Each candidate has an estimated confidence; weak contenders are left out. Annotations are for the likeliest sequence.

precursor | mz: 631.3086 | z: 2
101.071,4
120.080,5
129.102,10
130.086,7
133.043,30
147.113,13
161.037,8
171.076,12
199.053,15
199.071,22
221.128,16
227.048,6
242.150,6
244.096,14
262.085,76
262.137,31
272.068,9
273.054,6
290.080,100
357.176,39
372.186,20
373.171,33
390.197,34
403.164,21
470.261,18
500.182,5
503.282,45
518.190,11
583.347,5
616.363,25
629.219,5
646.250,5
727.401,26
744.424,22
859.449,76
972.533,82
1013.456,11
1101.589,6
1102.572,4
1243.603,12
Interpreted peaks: 101.07 = Imm-Q; 129.10 = y1-H2O; 130.09 = y1-NH3; 133.04 = a1; 147.11 = y1; 242.15 = int(QL); 262.09 = a2; 262.14 = y2; 272.07 = b2-H2O; 290.08 = b2; 357.18 = int(LDQ); 372.19 = y3-H2O; 373.17 = y3-NH3; 390.20 = y3; 403.16 = b3; 470.26 = int(LDQL); 500.18 = b4-H2O; 503.28 = y4; 518.19 = b4; 616.36 = y5; 629.22 = b5-NH3; 646.25 = b5; 727.40 = y6-NH3; 744.42 = y6; 859.45 = y7; 972.53 = y8
Top candidate: C(+57.02)ELDQLLQDK, probability 99%
Mods: carbamidomethylation on C1; Calculated mass: 1260.6020 Da; Intensity explained: 84%; Bond coverage: 8 of 9; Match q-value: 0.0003; Observed mass: 1260.603 Da

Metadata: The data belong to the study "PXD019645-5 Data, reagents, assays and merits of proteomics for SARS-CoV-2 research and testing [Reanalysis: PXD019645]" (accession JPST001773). The sample was digested using trypsin. Measured on Orbitrap Fusion Lumos.